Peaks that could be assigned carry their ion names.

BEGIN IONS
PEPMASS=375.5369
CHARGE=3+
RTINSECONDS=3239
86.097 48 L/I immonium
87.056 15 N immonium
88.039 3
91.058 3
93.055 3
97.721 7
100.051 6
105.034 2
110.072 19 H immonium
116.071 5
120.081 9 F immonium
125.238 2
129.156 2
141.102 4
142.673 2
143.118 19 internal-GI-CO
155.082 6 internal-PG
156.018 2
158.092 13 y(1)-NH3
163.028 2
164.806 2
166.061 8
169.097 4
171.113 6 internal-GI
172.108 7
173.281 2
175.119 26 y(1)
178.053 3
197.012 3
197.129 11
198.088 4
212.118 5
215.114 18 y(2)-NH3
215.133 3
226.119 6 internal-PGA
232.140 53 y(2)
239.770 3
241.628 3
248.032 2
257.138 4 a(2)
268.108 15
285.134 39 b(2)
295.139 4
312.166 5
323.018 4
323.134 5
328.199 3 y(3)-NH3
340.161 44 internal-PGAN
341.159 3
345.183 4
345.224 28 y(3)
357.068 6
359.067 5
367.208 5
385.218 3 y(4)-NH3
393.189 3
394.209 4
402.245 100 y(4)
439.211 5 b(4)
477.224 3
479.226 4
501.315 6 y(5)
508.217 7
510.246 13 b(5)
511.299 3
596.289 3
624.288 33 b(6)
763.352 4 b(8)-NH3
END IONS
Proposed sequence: FHPGANVGIGR
Estimated confidence: 0.99
Close rivals: -
PTMs: none; Explained intensity: 74%; Cleavages seen: 8 of 10; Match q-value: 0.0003; Protein match: Ribosomal protein L27 (CHLRE_01g053600v5, A0A2K3E880); Location: 23-33; Measured neutral mass: 1123.589 Da

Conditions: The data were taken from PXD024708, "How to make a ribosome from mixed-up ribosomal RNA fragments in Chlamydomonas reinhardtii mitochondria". The sample was taken from Chlamydomonas reinhardtii. The digestion used trypsin. Mass spectrometer: Q Exactive.